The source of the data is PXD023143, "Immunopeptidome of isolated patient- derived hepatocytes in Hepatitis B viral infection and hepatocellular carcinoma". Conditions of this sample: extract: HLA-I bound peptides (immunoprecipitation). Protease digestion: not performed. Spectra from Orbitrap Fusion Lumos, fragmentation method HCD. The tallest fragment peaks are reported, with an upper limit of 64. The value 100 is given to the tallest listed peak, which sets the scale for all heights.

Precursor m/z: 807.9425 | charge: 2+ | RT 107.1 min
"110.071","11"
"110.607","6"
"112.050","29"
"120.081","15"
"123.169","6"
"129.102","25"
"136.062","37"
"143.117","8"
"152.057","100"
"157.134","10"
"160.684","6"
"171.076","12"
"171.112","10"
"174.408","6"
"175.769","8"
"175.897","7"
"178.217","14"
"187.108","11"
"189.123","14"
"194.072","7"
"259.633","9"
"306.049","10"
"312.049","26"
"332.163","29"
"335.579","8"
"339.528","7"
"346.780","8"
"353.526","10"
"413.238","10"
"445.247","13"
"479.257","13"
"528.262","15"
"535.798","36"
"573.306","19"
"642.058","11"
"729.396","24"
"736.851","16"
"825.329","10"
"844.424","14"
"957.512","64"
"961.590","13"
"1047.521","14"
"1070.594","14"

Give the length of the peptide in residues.
Residues: 16.

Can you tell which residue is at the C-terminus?
Valine [V].

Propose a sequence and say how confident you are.
1) ALM(ox)LQGVDLLADAVAV [secure, 99%]

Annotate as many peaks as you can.
157.134 a2, 171.112 y2-H2O, 189.123 y2, 332.163 b3, 413.238 int(DLLA), 445.247 b4, 573.306 b5, 729.396 b7, 844.424 b8, 957.512 b9, 1070.594 b10